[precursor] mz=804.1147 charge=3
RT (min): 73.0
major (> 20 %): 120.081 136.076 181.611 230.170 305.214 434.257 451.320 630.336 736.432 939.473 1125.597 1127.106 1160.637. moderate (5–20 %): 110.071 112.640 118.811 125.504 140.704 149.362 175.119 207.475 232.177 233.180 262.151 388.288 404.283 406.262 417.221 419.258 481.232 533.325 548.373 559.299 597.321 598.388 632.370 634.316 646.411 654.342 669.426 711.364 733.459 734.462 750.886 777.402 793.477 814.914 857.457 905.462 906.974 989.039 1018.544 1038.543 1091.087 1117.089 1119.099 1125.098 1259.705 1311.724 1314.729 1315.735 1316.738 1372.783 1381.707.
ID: unidentified
Precursor neutral mass: 2409.322 Da

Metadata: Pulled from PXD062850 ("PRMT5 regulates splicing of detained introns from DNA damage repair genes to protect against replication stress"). In terms of species, the sample is from Homo sapiens. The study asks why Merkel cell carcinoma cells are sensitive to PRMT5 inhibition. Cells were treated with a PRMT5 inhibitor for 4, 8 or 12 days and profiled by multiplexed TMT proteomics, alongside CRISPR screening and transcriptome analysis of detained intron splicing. Conditions of this sample: material: Merkel cell carcinoma cells. The sample was digested using trypsin. Mass spectrometer: Orbitrap Eclipse. Fragmentation method: HCD.